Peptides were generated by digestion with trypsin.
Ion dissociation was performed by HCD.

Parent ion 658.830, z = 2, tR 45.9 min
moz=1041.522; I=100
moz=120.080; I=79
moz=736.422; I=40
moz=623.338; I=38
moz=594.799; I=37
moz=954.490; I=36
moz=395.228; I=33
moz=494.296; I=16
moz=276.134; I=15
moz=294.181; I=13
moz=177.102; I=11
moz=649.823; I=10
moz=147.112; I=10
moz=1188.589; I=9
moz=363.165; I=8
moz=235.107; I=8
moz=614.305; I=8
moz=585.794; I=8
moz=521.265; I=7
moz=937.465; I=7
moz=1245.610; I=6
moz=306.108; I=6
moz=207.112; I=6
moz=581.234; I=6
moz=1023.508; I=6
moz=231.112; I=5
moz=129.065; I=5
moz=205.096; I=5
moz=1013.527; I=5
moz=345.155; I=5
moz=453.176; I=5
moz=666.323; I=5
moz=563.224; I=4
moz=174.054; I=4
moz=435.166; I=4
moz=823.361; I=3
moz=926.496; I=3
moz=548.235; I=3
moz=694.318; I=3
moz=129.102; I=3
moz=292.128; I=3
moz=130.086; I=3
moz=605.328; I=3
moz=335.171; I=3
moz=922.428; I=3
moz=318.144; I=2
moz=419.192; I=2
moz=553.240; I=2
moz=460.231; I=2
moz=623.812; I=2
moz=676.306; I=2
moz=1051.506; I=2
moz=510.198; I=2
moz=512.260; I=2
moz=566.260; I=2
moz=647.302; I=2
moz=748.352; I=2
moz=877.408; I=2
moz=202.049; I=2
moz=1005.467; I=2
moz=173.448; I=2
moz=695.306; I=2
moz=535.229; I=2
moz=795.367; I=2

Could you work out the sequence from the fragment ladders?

Precursor m/z 658.830 at 2+ works out to 1315.645 Da neutral mass.

y ladder from the C-terminus, baseline water + proton = 19.018:
y1 147.112: +128.094 = K
y2 294.181: +147.069 = F
y3 395.228: +101.047 = T
y4 494.296: +99.068 = V
y5 623.338: +129.042 = E
y6 736.422: +113.084 = L/I
y 954.490: +218.068 = a gap that could be A + M(+15.99), or M + S
y 1041.522: +87.032 = S
y 1188.589: +147.067 = F
y 1245.610: +57.021 = G
Delta mass, final y ion to intact peptide (MH+): 71.04 = A

The b ions, taken from the N-terminus, build up from a proton (1.007):
b 129.065: +128.058 = a gap that could be Q, or A + G
b 276.134: +147.069 = F
b 363.165: +87.031 = S
b 581.234: +218.069 = a gap that could be A + M(+15.99), or M + S
b 694.318: +113.084 = L/I
b 823.361: +129.043 = E
b 922.428: +99.067 = V
Last b ion to whole peptide (MH+, less water): 376.21 = a gap, left open

These steps get as far as AGFS[218.069 Da]LEVTFK, leaving the gaps open. L is written for L/I.

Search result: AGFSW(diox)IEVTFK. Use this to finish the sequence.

W(diox) weighs 218.069, for the gap of 218.069.
The whole peptide comes to 1315.645 Da, against 1315.645 measured.

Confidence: good, 90%
Ion assignments:
- 120.08: imm. F
- 129.07: b2+
- 129.10: y1-H2O+
- 130.09: y1-NH3+
- 147.11: y1+
- 177.10: GF-CO internal
- 205.10: GF internal
- 207.11: FS-CO internal
- 235.11: FS internal
- 276.13: b3+
- 292.13: GFS internal
- 294.18: y2+
- 306.11: SW(diox) internal
- 335.17: a4+
- 345.16: b4-H2O+
- 363.17: b4+
- 395.23: y3+
- 419.19: SW(diox)I internal
- 435.17: FSW(diox)-H2O internal
- 453.18: FSW(diox) internal
- 494.30: y4+
- 510.20: GFSW(diox) internal
- 512.26: y8-H2O++
- 521.27: y8++
- 548.24: SW(diox)IE internal
- 553.24: a5+
- 563.22: b5-H2O+
- 566.26: FSW(diox)I internal
- 581.23: b5+
- 585.79: y9-H2O++
- 594.80: y9++
- 605.33: y5-H2O+
- 614.31: y10-H2O++
- 623.34: y5+
- 649.82: p-H2O++
- 666.32: a6+
- 676.31: b6-H2O+
- 694.32: b6+
- 736.42: y6+
- 795.37: a7+
- 823.36: b7+
- 922.43: b8+
- 937.47: y7-NH3+
- 954.49: y7+
- 1005.47: b9-H2O+
- 1023.51: y8-H2O+
- 1041.52: y8+
- 1188.59: y9+
- 1245.61: y10+